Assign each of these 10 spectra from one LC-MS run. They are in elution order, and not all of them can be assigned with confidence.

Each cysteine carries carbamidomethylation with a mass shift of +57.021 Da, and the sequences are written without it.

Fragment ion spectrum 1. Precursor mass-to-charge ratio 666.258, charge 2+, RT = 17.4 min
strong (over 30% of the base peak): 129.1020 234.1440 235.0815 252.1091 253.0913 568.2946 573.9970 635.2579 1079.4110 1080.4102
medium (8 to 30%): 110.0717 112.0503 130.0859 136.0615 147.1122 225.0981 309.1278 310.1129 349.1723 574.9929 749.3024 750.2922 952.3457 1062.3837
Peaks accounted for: 147.1122: y1; 234.1440: y2; 349.1723: y3; 635.2579: y7; 750.2922: y8; 952.3457: y10; 1080.4102: y12; 252.1091: b2; 309.1278: b3; 129.1020: y1-H2O; 130.0859: y1-NH3; 1062.3837: y12-H2O; 235.0815: b2-NH3; 110.0717: immonium H
Match: NHGASDN(+0.98)GGGDDSK - 95%

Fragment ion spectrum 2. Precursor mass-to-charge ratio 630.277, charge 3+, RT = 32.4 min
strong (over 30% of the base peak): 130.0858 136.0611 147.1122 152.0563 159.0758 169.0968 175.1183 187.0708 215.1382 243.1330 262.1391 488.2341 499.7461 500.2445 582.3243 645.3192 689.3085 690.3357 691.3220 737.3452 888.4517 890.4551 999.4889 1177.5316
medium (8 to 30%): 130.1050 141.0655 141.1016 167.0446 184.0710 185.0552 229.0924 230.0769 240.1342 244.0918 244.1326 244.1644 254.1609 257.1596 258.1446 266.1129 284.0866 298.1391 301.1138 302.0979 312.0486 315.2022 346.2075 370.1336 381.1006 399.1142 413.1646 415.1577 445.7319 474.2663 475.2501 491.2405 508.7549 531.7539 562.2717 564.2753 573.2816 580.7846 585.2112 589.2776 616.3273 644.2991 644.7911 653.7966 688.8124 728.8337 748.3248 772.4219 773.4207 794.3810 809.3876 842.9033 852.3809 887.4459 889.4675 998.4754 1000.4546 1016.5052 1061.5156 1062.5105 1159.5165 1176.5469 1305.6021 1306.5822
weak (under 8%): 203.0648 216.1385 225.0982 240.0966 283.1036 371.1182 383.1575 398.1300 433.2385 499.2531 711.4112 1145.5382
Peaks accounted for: 147.1122: y1; 346.2075: y3; 475.2501: y4; 691.3220: y6; 890.4551: y8; 445.7319: y8^2; 1062.5105: y10; 531.7539: y10^2; 1177.5316: y11; 1306.5822: y12; 653.7966: y12^2; 689.3085: y13^2; 187.0708: b2; 301.1138: b3; 415.1577: b4; 130.0858: y1-NH3; 257.1596: y2-H2O; 258.1446: y2-NH3; 1159.5165: y11-H2O; 644.7911: y12-H2O^2; 728.8337: y14-H2O^2; 283.1036: b3-H2O; 284.0866: b3-NH3; 398.1300: b4-NH3; 159.0758: a2; 244.0918: internal GDA; 298.1391: internal PAE; 302.0979: internal EDG; 413.1646: internal PAED; 585.2112: internal PAEDGD
Match: DANNPAEDGDAKTDQ(+0.98)AQK - 95%

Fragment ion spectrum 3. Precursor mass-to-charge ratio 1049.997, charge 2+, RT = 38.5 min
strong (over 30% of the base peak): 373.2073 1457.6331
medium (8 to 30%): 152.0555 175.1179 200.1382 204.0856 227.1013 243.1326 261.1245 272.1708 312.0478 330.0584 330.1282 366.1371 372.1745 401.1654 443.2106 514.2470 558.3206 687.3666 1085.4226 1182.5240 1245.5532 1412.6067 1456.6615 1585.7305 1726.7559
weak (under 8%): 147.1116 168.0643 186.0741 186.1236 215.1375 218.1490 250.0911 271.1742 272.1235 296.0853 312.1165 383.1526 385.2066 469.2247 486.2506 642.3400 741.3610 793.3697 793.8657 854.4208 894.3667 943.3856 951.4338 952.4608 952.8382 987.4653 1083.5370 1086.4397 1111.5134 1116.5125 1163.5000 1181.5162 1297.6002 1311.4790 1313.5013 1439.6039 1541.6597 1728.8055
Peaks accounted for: 147.1116: y1; 373.2073: y3; 558.3206: y5; 687.3666: y6; 987.4653: y9; 1116.5125: y10; 1245.5532: y11; 1457.6331: y13; 1585.7305: y14; 793.3697: y14^2; 243.1326: b2; 372.1745: b3; 443.2106: b4; 514.2470: b5; 642.3400: b6; 854.4208: b8; 1297.6002: b12; 1412.6067: b13; 1541.6597: b14; 1726.7559: b16; 1439.6039: y13-H2O; 215.1375: a2; 486.2506: a5; 186.1236: internal GK; 200.1382: internal AK; 227.1013: internal PE; 271.1742: internal AAK; 272.1235: internal EAA; 312.1165: internal EEA-H2O; 330.1282: internal EEA; 401.1654: internal EEAA; 793.8657: y14^2 iso1
Match: LEEAAKPDEQ(+0.98)GQDEGKPEK - 75%; LEEAAKPDEQGQ(+0.98)DEGKPEK - 25%

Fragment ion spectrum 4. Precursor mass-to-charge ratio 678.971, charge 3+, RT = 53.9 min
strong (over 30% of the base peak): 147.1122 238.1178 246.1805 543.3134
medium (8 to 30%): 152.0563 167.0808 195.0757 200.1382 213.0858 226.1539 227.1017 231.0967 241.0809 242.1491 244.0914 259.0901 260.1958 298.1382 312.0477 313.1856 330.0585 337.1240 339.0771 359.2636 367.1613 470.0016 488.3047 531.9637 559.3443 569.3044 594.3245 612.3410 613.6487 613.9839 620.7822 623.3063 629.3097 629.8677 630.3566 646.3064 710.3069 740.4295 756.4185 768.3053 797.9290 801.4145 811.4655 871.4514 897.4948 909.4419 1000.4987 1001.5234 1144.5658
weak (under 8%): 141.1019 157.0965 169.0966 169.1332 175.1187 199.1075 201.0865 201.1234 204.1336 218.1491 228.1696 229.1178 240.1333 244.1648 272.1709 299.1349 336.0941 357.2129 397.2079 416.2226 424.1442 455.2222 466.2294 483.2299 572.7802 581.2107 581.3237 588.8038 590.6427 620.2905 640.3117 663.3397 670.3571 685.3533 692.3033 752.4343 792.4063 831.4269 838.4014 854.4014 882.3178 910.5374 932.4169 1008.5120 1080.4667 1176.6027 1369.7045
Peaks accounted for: 147.1122: y1; 246.1805: y2; 543.3134: y5; 710.3069: y6; 838.4014: y7; 909.4419: y8; 455.2222: y8^2; 1008.5120: y9; 1176.6027: y11; 588.8038: y11^2; 336.0941: b3; 692.3033: b6; 228.1696: y2-H2O; 357.2129: y3-H2O; 612.3410: y6-H3PO4; 740.4295: y7-H3PO4; 811.4655: y8-H3PO4; 910.5374: y9-H3PO4; 623.3063: y12-H3PO4^2; 801.4145: y15-H3PO4^2; 167.0808: b2-H3PO4; 238.1178: b3-H3PO4; 367.1613: b4-H3PO4; 466.2294: b5-H3PO4; 594.3245: b6-H3PO4; 646.3064: parent-H3PO4^3; 242.1491: internal AVA; 298.1382: internal PAE; 397.2079: internal PAEV
Match: S(+79.97)PAEVKS(+79.97)PAVAKS(+79.97)PAEVK - 95%

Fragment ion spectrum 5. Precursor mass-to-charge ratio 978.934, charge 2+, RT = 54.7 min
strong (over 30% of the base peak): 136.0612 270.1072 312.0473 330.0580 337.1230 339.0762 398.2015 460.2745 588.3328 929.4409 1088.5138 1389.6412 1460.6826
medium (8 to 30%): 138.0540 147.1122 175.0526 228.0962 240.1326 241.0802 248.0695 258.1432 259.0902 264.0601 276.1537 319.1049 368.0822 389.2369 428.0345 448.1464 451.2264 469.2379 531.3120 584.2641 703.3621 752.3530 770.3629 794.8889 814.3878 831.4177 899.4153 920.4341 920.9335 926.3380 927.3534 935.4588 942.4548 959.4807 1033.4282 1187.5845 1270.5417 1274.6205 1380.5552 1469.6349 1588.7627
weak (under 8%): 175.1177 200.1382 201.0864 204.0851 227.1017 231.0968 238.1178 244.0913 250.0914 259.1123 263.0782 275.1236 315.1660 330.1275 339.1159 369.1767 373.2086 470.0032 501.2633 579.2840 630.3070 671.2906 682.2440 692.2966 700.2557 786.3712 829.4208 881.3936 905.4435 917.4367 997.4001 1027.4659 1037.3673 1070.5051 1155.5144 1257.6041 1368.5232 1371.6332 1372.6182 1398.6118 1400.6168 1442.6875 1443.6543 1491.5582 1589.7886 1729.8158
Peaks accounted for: 147.1122: y1; 276.1537: y2; 389.2369: y3; 460.2745: y4; 531.3120: y5; 588.3328: y6; 703.3621: y7; 831.4177: y8; 959.4807: y9; 1088.5138: y10; 1187.5845: y11; 1274.6205: y12; 1389.6412: y13; 1460.6826: y14; 1588.7627: y15; 794.8889: y15^2; 368.0822: b3; 682.2440: b6; 1368.5232: b12; 258.1432: y2-H2O; 814.3878: y8-NH3; 942.4548: y9-NH3; 1070.5051: y10-H2O; 1257.6041: y12-NH3; 1371.6332: y13-H2O; 1372.6182: y13-NH3; 1442.6875: y14-H2O; 1443.6543: y14-NH3; 786.3712: y15-NH3^2; 270.1072: b3-H3PO4; 398.2015: b4-H3PO4; 469.2379: b5-H3PO4; 584.2641: b6-H3PO4; 671.2906: b7-H3PO4; 770.3629: b8-H3PO4; 899.4153: b9-H3PO4; 1027.4659: b10-H3PO4; 1155.5144: b11-H3PO4; 1270.5417: b12-H3PO4; 1398.6118: b14-H3PO4; 1469.6349: b15-H3PO4; 929.4409: parent-H3PO4^2; 200.1382: internal KA; 201.0864: internal AE; 244.0913: internal QD; 315.1660: internal KAD
Match: S(+79.97)AEKADSVEQQDGAALEK with an M+1 precursor - 99%

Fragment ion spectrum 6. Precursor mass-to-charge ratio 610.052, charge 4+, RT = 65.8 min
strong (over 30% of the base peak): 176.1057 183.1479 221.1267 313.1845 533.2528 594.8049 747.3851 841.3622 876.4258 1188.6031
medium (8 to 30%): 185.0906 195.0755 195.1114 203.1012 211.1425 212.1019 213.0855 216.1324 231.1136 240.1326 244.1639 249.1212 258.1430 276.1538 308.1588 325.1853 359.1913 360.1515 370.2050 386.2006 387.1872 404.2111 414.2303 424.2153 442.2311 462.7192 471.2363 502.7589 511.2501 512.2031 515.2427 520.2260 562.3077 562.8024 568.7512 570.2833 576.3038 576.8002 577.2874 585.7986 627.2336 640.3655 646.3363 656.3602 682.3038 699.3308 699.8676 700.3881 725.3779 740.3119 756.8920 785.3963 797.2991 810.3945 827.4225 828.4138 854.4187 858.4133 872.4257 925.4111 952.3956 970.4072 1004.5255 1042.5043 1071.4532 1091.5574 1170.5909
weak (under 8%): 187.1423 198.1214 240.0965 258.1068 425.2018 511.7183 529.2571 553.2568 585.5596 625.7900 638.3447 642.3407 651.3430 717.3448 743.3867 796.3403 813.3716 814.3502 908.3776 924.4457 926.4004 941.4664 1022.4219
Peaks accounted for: none
Match: no reliable match

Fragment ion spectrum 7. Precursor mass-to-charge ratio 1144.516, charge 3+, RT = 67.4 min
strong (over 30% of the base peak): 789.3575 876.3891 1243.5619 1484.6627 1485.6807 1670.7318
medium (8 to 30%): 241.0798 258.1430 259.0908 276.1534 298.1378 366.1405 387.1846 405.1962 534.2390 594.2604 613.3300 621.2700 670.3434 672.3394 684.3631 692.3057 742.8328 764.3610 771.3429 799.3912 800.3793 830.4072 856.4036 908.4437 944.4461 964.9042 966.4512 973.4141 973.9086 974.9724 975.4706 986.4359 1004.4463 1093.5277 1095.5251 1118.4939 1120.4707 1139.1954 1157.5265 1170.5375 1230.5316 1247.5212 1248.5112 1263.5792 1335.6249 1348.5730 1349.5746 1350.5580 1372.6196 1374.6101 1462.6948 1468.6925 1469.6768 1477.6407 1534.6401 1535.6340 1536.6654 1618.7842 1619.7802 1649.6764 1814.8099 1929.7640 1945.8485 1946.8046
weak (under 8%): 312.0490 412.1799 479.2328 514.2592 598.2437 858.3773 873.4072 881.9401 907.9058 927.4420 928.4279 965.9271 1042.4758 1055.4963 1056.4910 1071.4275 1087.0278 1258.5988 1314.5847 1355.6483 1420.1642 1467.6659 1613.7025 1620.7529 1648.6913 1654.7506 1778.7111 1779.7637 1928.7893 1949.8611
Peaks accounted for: 276.1534: y2; 405.1962: y3; 534.2390: y4; 621.2700: y5; 692.3057: y6; 789.3575: y7; 876.3891: y8; 1004.4463: y9; 1118.4939: y10; 1247.5212: y11; 1348.5730: y12; 1477.6407: y13; 1534.6401: y14; 1649.6764: y15; 1778.7111: y16; 1946.8046: y18; 973.9086: y18^2; 514.2592: b5; 613.3300: b6; 684.3631: b7; 799.3912: b8; 927.4420: b9; 1055.4963: b10; 1372.6196: b13; 1042.4758: b20^2; 1157.5265: b22^2; 258.1430: y2-H2O; 387.1846: y3-H2O; 771.3429: y7-H2O; 858.3773: y8-H2O; 986.4359: y9-H2O; 1928.7893: y18-H2O; 1929.7640: y18-NH3; 964.9042: y18-H2O^2; 1468.6925: b14-NH3; 241.0798: internal EE-H2O; 259.0908: internal EE; 298.1378: internal PAE; 1056.4910: b10 iso1; 1349.5746: y12 iso1; 1535.6340: y14 iso1
Match: GKQAEVADQQTTDLPAEN(+0.98)GETENQSPASEEEK - 85%; none of these - 15%

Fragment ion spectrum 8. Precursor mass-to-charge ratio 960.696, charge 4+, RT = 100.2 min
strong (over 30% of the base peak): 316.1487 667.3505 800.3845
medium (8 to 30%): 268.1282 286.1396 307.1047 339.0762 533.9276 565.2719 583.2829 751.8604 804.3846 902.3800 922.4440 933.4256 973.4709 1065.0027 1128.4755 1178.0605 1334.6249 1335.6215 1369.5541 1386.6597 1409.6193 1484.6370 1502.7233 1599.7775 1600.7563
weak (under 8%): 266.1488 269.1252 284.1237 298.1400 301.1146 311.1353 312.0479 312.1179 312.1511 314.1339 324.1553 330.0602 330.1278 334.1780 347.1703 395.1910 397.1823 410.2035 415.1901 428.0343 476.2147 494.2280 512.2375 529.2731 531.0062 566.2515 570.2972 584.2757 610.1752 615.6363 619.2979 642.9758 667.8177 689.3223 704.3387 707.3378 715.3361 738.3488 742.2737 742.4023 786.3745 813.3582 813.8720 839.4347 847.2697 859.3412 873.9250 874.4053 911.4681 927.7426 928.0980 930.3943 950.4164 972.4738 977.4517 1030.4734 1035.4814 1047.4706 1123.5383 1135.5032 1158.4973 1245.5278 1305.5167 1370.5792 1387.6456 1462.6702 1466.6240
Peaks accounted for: 570.2972: y5; 667.3505: y6; 334.1780: y6^2; 619.2979: y12^2; 1334.6249: y13; 667.8177: y13^2; 1502.7233: y15; 751.8604: y15^2; 1599.7775: y16; 800.3845: y16^2; 533.9276: y16^3; 873.9250: y17^2; 922.4440: y18^2; 1065.0027: y21^2; 1178.0605: y23^2; 415.1901: b5; 512.2375: b6; 583.2829: b7; 977.4517: b11; 1484.6370: b16; 874.4053: y8-NH3; 1387.6456: y14-H2O; 397.1823: b5-H2O; 494.2280: b6-H2O; 565.2719: b7-H2O; 566.2515: b7-NH3; 1386.6597: b16-H3PO4; 1466.6240: b16-H2O; 266.1488: internal PAP; 268.1282: internal PST-H2O; 286.1396: internal PST; 298.1400: internal PEA; 314.1339: internal EPS; 324.1553: internal PPE; 395.1910: internal APPE; 1335.6215: y13 iso1
Match: AGQGTPAPPEAS(+79.97)PTAAPEPSTPFPPAPASGMSHPPPSNR with an M+1 precursor - 70%; AGQGTPAPPEASPT(+79.97)AAPEPSTPFPPAPASGMSHPPPSNR with an M+1 precursor - 15%

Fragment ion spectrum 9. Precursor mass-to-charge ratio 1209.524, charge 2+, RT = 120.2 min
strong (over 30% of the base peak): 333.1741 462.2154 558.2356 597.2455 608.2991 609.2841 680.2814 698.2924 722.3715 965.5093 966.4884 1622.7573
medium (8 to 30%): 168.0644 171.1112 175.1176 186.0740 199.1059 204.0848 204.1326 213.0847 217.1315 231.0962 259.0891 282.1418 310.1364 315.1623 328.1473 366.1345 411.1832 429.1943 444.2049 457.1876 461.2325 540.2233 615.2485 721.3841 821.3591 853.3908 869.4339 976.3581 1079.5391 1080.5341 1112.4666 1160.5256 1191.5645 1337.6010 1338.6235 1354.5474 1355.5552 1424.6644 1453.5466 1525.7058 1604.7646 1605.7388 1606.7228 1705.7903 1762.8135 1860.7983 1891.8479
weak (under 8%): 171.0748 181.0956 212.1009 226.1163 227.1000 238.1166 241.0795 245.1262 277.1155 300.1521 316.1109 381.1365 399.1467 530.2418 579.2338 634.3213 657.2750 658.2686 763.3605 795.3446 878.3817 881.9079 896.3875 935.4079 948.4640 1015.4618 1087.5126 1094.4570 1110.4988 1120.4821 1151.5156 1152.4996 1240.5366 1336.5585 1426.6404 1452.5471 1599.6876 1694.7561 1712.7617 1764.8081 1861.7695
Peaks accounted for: 204.1326: y2; 333.1741: y3; 462.2154: y4; 609.2841: y5; 722.3715: y6; 869.4339: y7; 966.4884: y8; 1080.5341: y9; 1424.6644: y12; 1860.7983: y16; 199.1059: b2; 300.1521: b3; 429.1943: b4; 558.2356: b5; 1452.5471: b13; 315.1623: y3-H2O; 444.2049: y4-H2O; 948.4640: y8-H2O; 1191.5645: y10-NH3; 1604.7646: y14-H3PO4; 1705.7903: y15-H3PO4; 853.3908: y15-H3PO4^2; 1762.8135: y16-H3PO4; 881.9079: y16-H3PO4^2; 1891.8479: y17-H3PO4; 181.0956: b2-H2O; 282.1418: b3-H2O; 411.1832: b4-H2O; 540.2233: b5-H2O; 597.2455: b6-H2O; 698.2924: b7-H2O; 795.3446: b8-H2O; 896.3875: b9-H3PO4; 976.3581: b9-H2O; 1112.4666: b11-H3PO4; 1240.5366: b12-H3PO4; 171.1112: a2; 530.2418: a5; 1160.5256: parent-H3PO4^2; 212.1009: internal NP; 213.0847: internal TE-H2O; 217.1315: internal PF-CO; 231.0962: internal TE; 241.0795: internal EE-H2O; 245.1262: internal PF; 259.0891: internal EE; 277.1155: internal FQ(+0.98); 310.1364: internal PTE-H2O; 316.1109: internal EEG; 328.1473: internal PTE; 457.1876: internal PTEE; 634.3213: internal PFLFQ(+0.98); 763.3605: internal PFLFQ(+0.98)E; 1453.5466: b13 iso1
Match: TPTEEGTPT(+79.97)SEQNPFLFQ(+0.98)EGK - 90%

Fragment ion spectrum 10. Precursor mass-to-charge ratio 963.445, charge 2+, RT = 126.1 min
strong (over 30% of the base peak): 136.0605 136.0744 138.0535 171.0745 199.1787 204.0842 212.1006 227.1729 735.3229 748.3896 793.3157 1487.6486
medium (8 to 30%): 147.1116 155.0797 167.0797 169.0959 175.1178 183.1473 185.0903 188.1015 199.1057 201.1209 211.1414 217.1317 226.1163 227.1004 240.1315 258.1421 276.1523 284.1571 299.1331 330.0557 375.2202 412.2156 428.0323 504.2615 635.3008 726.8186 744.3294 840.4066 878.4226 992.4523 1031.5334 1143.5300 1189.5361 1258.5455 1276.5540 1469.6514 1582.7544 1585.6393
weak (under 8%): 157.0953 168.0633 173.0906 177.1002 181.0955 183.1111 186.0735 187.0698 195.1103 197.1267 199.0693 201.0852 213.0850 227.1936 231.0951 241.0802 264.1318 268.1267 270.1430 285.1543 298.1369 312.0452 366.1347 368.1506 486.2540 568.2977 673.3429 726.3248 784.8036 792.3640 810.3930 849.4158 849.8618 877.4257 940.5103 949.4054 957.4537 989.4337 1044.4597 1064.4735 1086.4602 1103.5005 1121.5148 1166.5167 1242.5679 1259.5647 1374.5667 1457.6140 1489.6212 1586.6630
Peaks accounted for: 147.1116: y1; 276.1523: y2; 375.2202: y3; 504.2615: y4; 635.3008: y5; 748.3896: y6; 877.4257: y7; 992.4523: y8; 1585.6393: y13; 793.3157: y13^2; 849.8618: y14^2; 227.1729: b2; 258.1421: y2-H2O; 486.2540: y4-H2O; 1189.5361: y10-H3PO4; 1276.5540: y11-H3PO4; 1487.6486: y13-H3PO4; 744.3294: y13-H3PO4^2; 784.8036: y13-NH3^2; 199.1787: a2; 299.1331: internal PNS; 412.2156: internal LPNS; 878.4226: y7 iso1
Match: ILLPNSS(+79.97)QDELMEVEK with an M+1 precursor - 85%; ILLPNS(+79.97)SQDELMEVEK with an M+1 precursor - 15%

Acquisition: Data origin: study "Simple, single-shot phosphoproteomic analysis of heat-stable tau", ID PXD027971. Species listed for the study: Macaca mulatta and Rattus norvegicus. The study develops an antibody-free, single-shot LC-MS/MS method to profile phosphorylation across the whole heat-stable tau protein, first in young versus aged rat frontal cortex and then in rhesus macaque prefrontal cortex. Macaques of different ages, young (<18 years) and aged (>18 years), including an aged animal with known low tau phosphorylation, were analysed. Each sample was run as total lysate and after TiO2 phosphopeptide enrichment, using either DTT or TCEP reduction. Proteins were proteolysed with trypsin. MS instrument: Q Exactive.